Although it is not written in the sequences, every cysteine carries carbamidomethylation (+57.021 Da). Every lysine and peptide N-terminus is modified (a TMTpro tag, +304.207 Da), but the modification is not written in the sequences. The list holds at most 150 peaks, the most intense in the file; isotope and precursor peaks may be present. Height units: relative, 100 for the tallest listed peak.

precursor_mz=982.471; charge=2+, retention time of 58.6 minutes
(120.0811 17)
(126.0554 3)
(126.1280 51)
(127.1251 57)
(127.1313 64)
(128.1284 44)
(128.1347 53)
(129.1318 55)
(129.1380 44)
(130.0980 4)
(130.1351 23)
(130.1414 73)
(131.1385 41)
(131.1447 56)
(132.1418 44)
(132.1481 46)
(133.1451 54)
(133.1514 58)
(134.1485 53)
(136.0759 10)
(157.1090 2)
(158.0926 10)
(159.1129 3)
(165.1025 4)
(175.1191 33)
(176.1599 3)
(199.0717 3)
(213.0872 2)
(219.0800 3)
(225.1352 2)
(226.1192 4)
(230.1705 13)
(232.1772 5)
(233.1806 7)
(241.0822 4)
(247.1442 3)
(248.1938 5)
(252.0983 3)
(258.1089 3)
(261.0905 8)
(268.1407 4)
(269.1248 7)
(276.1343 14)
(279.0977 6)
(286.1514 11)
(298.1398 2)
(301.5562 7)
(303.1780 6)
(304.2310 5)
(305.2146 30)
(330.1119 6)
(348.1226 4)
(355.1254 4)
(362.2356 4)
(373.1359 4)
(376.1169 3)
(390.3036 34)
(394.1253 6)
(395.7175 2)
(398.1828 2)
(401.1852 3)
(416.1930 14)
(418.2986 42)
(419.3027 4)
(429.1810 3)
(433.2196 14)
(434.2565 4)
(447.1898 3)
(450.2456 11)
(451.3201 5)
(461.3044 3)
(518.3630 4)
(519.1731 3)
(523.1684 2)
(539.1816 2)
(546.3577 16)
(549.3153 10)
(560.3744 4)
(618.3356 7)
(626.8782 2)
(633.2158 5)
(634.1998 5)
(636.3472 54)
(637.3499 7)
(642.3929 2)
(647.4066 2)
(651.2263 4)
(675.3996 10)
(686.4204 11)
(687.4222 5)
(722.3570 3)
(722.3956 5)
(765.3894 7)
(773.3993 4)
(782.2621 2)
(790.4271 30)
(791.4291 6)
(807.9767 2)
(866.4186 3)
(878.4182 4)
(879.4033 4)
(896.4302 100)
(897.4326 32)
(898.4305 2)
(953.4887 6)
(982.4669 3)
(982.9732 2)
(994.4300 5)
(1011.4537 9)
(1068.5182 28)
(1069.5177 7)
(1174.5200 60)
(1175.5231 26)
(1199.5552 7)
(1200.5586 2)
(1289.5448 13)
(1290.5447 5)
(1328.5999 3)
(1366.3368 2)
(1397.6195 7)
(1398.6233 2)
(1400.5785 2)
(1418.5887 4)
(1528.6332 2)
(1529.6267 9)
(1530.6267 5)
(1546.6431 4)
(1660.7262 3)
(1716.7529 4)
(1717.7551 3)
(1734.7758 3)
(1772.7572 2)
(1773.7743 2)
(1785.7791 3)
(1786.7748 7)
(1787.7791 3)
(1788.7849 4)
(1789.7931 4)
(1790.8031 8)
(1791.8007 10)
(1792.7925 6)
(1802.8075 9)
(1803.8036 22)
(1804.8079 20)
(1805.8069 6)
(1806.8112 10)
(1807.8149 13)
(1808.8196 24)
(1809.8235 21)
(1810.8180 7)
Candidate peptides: {"LQEDYDMESVFQR": "99%"}
Mods: only the fixed ones
Annotation: 896.4302 = y7, 130.1414 = reporter ion, 127.1313 = reporter ion, 1174.5200 = y9, 133.1514 = reporter ion, 127.1251 = reporter ion, 131.1447 = reporter ion, 129.1318 = reporter ion, 636.3472 = y5, 133.1451 = reporter ion, 134.1485 = reporter ion, 128.1347 = reporter ion, 126.1280 = reporter ion, 132.1481 = reporter ion, 128.1284 = reporter ion, 129.1380 = reporter ion, 132.1418 = reporter ion, 418.2986 = b1, 131.1385 = reporter ion, 390.3036 = a1, 175.1191 = y1, 897.4326 = y7 M+1, 305.2146 = whole tag, 790.4271 = b4, 1068.5182 = b6, 1175.5231 = y9 M+1, 130.1351 = reporter ion, 120.0811 = imm F, 546.3577 = b2, 433.2196 = y3-NH3, 276.1343 = internal FQ, 1289.5448 = y10, 450.2456 = y3, 286.1514 = y2-NH3, 136.0759 = imm Y, 549.3153 = y4, 675.3996 = b3, 158.0926 = y1-NH3, 1529.6267 = y12-NH3, 1011.4537 = y8, 261.0905 = internal ME, 765.3894 = y6, 1397.6195 = b9-H2O, 1069.5177 = b6 M+1, 1199.5552 = b7, 618.3356 = y5-H2O, 637.3499 = y5 M+1, 303.1780 = y2, 791.4291 = b4 M+1, 953.4887 = b5, 394.1253 = internal DYD, 330.1119 = internal MES-H2O, 279.0977 = internal DY, 994.4300 = y8-NH3, 1290.5447 = y10 M+1, 1530.6267 = y12-NH3 M+1, 1546.6431 = y12, 373.1359 = internal QED, 518.3630 = a2, 773.3993 = b4-NH3, 355.1254 = internal QED-H2O, 419.3027 = b1 M+1, 348.1226 = internal MES, 878.4182 = y7-H2O, 879.4033 = y7-NH3, 1418.5887 = y11, 1328.5999 = b8, 447.1898 = internal MESV, 258.1089 = internal QE, 376.1169 = internal DME, 247.1442 = internal VF, 982.4669 = prec++, 1398.6233 = b9-H2O M+1, 1400.5785 = y11-H2O, 982.9732 = prec++ M+1, 539.1816 = internal YDME, 1528.6332 = y12-H2O, 898.4305 = y7 M+2, 647.4066 = a3, 1200.5586 = b7 M+1, 523.1684 = internal EDYD, 157.1090 = y1-H2O

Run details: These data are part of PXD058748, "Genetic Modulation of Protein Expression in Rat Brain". Species of origin: Rattus norvegicus. The sample: material: whole brain. The digestion used trypsin. Tandem mass spectra were obtained on Orbitrap Fusion by means of HCD fragmentation.